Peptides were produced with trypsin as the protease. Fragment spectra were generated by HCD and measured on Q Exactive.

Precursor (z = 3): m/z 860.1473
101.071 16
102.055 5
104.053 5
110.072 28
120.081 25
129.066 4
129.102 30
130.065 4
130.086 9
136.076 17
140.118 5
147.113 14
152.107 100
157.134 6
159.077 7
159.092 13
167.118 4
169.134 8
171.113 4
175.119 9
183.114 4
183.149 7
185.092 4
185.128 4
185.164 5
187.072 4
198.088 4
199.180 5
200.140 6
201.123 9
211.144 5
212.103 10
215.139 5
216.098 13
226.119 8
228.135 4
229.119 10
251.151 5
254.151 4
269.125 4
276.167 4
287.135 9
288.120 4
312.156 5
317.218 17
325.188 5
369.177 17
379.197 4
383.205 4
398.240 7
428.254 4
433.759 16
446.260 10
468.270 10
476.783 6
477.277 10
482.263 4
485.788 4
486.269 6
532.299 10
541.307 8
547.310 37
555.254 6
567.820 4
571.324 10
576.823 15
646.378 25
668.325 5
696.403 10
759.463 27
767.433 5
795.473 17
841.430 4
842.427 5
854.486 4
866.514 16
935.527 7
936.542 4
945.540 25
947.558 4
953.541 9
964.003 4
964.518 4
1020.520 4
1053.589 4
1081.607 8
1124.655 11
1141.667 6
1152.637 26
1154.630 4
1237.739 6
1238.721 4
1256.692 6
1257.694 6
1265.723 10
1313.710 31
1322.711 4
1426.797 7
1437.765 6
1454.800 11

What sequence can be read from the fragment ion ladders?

At charge 3+, a precursor m/z of 860.1473 gives a neutral mass of 2577.420 Da.

Stepping through the y ions from the C-terminus, beginning from water plus a proton (19.018):
y1 147.113: +128.095 = K
y3 317.218: +170.105 = tentatively A + V, or G + L/I, order unknown
y4 446.260: +129.042 = E
y5 547.310: +101.050 = T
y6 646.378: +99.068 = V
y7 759.463: +113.085 = L/I
y8 945.540: +186.077 = W
y ion 1141.667: +196.127 = tentatively P + V, order unknown
y ion 1256.692: +115.025 = D
y ion 1313.710: +57.018 = G
y ion 1426.797: +113.087 = L/I
From the final y ion to the full peptide (MH+): 1151.63 = an open gap

b series, N-terminal residue first, counted from a proton (1.007):
b2 229.119: +228.112 = tentatively D + L/I, or E + V, or M + P, order unknown
b4 486.269: +257.150 = tentatively E + K, or R + T, order unknown
b6 696.403: +210.134 = tentatively L/I + P, order unknown
b7 795.473: +99.070 = V
b8 866.514: +71.041 = A
b9 953.541: +87.027 = S
b10 1081.607: +128.066 = Q
b11 1152.637: +71.030 = A
b12 1265.723: +113.086 = L/I
b14 1437.765: +172.042 = tentatively D + G, order unknown

These steps get as far as <gap 228.112><gap 257.150><gap 210.134>VASQALGD<gap 196.127>WLVTE<gap 170.105>K, leaving the gaps open. Mass does not tell L from I, so L stands for either.

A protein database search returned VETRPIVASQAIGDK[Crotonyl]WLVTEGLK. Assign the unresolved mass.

The gap of 228.112 is VE, calculated 228.111.
The gap of 257.150 is TR, calculated 257.149.
The gap of 210.134 is PI, calculated 210.137.
The gap of 196.127 is K[Crotonyl], calculated 196.121.
The gap of 170.105 is GL, calculated 170.106.
Calculated mass 2577.417 Da; observed 2577.420 Da.

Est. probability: 99%
Assignments: 147.113 y_1, 317.218 y_3, 446.260 y_4, 547.310 y_5, 646.378 y_6, 759.463 y_7, 945.540 y_8, 1141.667 y_9, 1256.692 y_10, 1313.710 y_11, 1426.797 y_12, 229.119 b_2, 486.269 b_4, 696.403 b_6, 795.473 b_7, 398.240 b_7++, 866.514 b_8, 433.759 b_8++, 953.541 b_9, 477.277 b_9++, 1081.607 b_10, 541.307 b_10++, 1152.637 b_11, 576.823 b_11++, 1265.723 b_12, 1437.765 b_14, 129.102 y_1-H2O, 130.086 y_1-NH3, 428.254 y_4-H2O, 312.156 b_3-H2O, 935.527 b_9-H2O, 468.270 b_9-H2O++, 532.299 b_10-H2O++, 567.820 b_11-H2O++, 201.123 a_2, 157.134 internal-AI-CO, 159.077 internal-AS, 171.113 internal-VA, 183.149 internal-PI-CO, 185.128 internal-AI, 187.072 internal-EG, 198.088 internal-SQ-H2O, 211.144 internal-PI, 216.098 internal-SQ, 269.125 internal-ASQ-H2O, 287.135 internal-ASQ, 288.120 internal-TEG, 369.177 internal-GDK[Crotonyl], 482.263 internal-IGDK[Crotonyl], 555.254 internal-GDK[Crotonyl]W, 101.071 immonium Q, 102.055 immonium E, 159.092 immonium W, 1257.694 y_10 iso1